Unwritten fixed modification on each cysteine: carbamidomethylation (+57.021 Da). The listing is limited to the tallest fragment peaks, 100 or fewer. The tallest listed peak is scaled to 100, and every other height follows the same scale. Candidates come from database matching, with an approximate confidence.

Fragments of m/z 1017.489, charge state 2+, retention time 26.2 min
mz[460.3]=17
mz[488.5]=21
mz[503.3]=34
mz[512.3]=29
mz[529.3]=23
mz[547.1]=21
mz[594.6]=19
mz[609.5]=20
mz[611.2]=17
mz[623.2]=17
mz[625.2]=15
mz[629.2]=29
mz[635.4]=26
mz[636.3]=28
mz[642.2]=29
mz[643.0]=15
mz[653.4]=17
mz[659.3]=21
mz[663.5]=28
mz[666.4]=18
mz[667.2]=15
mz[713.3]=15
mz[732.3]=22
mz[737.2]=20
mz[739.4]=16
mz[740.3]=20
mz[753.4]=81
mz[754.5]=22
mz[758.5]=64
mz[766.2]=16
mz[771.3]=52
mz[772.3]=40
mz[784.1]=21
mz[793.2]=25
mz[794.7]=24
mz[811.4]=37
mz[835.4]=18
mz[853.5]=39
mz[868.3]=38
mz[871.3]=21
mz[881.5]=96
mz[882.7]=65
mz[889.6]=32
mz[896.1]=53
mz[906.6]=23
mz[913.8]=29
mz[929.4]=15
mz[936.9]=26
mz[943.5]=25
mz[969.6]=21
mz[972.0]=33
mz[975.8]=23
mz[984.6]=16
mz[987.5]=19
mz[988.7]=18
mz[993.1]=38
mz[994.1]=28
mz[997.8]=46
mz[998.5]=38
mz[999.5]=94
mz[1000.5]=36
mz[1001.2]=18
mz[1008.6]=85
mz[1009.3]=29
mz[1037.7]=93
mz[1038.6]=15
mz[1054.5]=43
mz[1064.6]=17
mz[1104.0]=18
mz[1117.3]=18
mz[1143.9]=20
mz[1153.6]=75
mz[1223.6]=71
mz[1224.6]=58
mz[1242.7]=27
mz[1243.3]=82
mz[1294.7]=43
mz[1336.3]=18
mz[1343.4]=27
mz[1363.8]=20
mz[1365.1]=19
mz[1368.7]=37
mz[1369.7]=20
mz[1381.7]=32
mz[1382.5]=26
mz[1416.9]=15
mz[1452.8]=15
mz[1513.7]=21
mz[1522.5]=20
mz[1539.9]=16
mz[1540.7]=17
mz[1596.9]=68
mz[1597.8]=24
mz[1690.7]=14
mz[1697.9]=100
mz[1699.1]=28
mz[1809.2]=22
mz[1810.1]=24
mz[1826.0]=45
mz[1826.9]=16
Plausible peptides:
- HAQTGSASAGEGVGASYTGGLR | 0.99
Modifications: none; Chemical formula: C83H132N28O32; Monoisotopic mass: 2032.9562 Da; Matched intensity: 46%; Bond coverage: 15 of 21; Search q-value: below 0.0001; Source protein: Adhesin domain-containing protein (H641_07917, U1EVD7); Residues: 81-102; Protein's organism: Cutibacterium granulosum; Stretches of unproven order: H1-A2, G14-A15, T18-R22
Fragment matches: 503.3 is y(5), 635.4 is b(7)-H2O, 636.3 is b(7)-NH3, 653.4 is b(7), 666.4 is y(6), 740.3 is b(8), 753.4 is y(7), 754.5 is y(7) isotope, 811.4 is b(9), 868.3 is b(10), 881.5 is y(9), 882.7 is y(9) isotope, 913.8 is y(20)^2, 1008.6 is precursor-H2O^2, 1037.7 is y(11), 1038.6 is y(11) isotope, 1054.5 is b(12), 1153.6 is b(13), 1223.6 is y(13), 1224.6 is y(13) isotope, 1294.7 is y(14), 1363.8 is y(15)-H2O, 1368.7 is b(16), 1369.7 is b(16) isotope, 1381.7 is y(15), 1452.8 is y(16), 1513.7 is b(17)-H2O, 1539.9 is y(17), 1540.7 is y(17) isotope, 1596.9 is y(18), 1597.8 is y(18) isotope, 1697.9 is y(19), 1699.1 is y(19) isotope, 1826.0 is y(20), 1826.9 is y(20) isotope

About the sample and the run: Origin (species): Cutibacterium granulosum DSM 20700. Peptides were produced with trypsin as the protease. Mass spectrometer Orbitrap Fusion Lumos, fragmentation CID. Fragment tolerance: 0.5 m/z.